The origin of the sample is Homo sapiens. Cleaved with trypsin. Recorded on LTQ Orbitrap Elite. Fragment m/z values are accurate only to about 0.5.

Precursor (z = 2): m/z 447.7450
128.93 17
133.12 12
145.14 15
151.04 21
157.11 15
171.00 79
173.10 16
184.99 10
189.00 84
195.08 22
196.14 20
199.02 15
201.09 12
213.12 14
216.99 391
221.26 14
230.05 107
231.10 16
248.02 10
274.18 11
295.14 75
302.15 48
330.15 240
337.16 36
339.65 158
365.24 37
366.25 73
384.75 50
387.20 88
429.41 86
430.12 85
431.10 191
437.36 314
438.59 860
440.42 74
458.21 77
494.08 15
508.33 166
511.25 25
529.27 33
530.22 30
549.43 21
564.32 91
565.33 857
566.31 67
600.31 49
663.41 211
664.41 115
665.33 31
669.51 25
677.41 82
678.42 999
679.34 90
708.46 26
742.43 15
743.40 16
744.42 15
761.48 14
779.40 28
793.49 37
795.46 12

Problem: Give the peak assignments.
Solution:
| m/z | ion |
|---|---|
| 151.04 | y1+ +K[Label:2H(4)] |
| 295.14 | y3+ +GS |
| 366.25 | y4+ +A |
| 437.36 | y5+ +A |
| 508.33 | y6+ +A |
| 565.33 | y7+ +G |
| 678.42 | y8+ +L |
| 339.65 | y8++ |
| 793.49 | y9+ +D |
| 216.99 | b2+ +TD |
| 330.15 | b3+ +L |
| 387.20 | b4+ +G |
| 458.21 | b5+ +A |
| 529.27 | b6+ +A |
| 600.31 | b7+ +A |
| 511.25 | b6-H2O+ |
| 189.00 | a2+ |
| 302.15 | a3+ |
| 438.59 | precursor-H2O++ |
| 566.31 | y7+ 13C |
| 679.34 | y8+ 13C |

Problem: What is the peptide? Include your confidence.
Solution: TDLGAAAGSK[Label:2H(4)]
Probability correct: 0.99
Other possibilities: nothing close

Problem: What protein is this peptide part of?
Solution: H/ACA ribonucleoprotein complex subunit 2 (NHP2, Q9NX24), residues 112 to 121.

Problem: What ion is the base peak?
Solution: m/z 678.42, ion y8+, the last 8 residues (LGAAAGSK), charge 1+.

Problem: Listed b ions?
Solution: b2, b3, b4, b5, b6 and b7.